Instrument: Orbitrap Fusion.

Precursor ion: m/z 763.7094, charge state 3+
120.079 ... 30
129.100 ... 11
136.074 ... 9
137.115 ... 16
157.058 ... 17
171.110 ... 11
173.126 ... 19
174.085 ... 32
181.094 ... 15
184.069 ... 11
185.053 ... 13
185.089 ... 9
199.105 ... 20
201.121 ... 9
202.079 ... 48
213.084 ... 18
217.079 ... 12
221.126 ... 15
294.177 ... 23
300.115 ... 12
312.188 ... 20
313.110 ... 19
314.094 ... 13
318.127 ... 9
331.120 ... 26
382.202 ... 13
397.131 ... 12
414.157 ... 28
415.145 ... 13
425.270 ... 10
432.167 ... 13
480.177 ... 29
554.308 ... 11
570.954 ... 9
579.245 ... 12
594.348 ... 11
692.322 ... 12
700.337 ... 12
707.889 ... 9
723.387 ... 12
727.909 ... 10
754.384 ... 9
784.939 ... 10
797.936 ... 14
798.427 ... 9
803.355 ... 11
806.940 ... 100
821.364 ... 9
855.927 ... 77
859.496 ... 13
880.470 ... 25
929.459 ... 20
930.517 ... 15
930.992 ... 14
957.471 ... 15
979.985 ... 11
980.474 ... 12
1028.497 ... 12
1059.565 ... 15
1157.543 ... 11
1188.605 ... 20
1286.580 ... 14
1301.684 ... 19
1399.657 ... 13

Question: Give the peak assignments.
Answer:
- y4, 480.177
- y6 +LV, 692.322
- y7 +E, 821.364
- y8 +K[Label:13C(6)15N(2)], 957.471
- y9 +A, 1028.497
- y10 +E, 1157.543
- y11 +E, 1286.580
- y12 +L, 1399.657
- y12++, 700.337
- y16++, 929.459
- y17++ +T, 979.985
- b2 +NS, 202.079
- b3 +E, 331.120
- b4 +T, 432.167
- b15++, 855.927
- y4-H3PO4, 382.202
- y6-H3PO4, 594.348
- y7-H3PO4, 723.387
- y7-H2O, 803.355
- y8-H3PO4, 859.496
- y9-H3PO4, 930.517
- y10-H3PO4, 1059.565
- y11-H3PO4, 1188.605
- y12-H3PO4, 1301.684
- y13-H3PO4++, 707.889
- y15-H3PO4++, 806.940
- y16-H3PO4++, 880.470
- y17-H3PO4++, 930.992
- b2-H2O, 184.069
- b2-NH3, 185.053
- b3-H2O, 313.110
- b3-NH3, 314.094
- b4-H2O, 414.157
- b4-NH3, 415.145
- a2, 174.085
- internal-PT-CO, 171.110
- internal-PT-H2O, 181.094
- internal-PT, 199.105
- internal-SE, 217.079
- internal-PTI-H2O, 294.177
- internal-SET-H2O, 300.115
- internal-PTI, 312.188
- internal-SET, 318.127
- internal-PTIL, 425.270
- internal-PTILE, 554.308
- imm F, 120.079
- y17++ isotope, 980.474

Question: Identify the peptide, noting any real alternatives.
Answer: NSETFPTILEEAK[Label:13C(6)15N(2)]ELVGR[Label:13C(6)15N(4)]AS[Phospho]
Probability correct: 0.99

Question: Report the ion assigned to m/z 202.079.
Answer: That peak, m/z 202.079, is b2: the first 2 residues (NS), charge 1+.

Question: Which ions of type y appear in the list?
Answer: y4, y6, y7, y8, y9, y10, y11, y12, y16 and y17.